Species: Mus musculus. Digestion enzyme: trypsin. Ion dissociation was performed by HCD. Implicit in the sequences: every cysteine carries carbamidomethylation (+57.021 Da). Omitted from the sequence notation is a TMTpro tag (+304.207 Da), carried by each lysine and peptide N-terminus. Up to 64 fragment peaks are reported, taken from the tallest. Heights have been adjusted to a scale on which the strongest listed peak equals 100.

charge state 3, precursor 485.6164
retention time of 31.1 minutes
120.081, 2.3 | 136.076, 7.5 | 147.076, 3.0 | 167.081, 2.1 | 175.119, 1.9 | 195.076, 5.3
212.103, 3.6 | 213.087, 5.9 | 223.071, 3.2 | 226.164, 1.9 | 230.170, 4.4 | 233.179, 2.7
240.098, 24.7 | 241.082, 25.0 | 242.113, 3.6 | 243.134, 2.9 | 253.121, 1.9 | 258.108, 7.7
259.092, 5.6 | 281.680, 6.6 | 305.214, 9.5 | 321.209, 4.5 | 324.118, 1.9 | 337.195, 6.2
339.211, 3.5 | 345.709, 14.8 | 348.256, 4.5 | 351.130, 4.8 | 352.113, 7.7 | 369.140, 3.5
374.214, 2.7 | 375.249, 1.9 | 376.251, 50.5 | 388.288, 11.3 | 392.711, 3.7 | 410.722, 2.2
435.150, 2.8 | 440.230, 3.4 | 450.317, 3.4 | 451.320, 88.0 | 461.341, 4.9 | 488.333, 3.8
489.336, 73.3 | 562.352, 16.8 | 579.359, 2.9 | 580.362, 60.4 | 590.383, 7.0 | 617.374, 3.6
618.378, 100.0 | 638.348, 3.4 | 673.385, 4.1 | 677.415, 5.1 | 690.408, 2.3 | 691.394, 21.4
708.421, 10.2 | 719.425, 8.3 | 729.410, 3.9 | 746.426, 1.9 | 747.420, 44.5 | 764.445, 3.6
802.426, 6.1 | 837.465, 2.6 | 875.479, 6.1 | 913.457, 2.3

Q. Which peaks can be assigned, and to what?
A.
451.320,y1
226.164,y1 2+
580.362,y2
708.421,y3
837.465,y4
376.251,b1
489.336,b2
618.378,b3
747.420,b4
875.479,b5
562.352,y2-H2O
281.680,y2-H2O 2+
690.408,y3-H2O
691.394,y3-NH3
345.709,y3-H2O 2+
410.722,y4-NH3 2+
729.410,b4-H2O
348.256,a1
461.341,a2
590.383,a3
719.425,a4
240.098,internal-EQ-H2O
241.082,internal-EE-H2O
243.134,internal-LE
258.108,internal-EQ
259.092,internal-EE
305.214,cleaved tag

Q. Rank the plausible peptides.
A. ALEEQEK [firm]

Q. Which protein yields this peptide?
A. ADP-ribosylation factor-like protein 13B (Arl13b, Q640N2), residues 210 to 216 (shared; other genes: 3).

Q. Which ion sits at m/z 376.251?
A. m/z 376.251 is identified as b1, representing the first residue (A), charge 1+.

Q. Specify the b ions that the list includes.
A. b1, b2, b3, b4 and b5.

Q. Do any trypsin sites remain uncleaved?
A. There are none.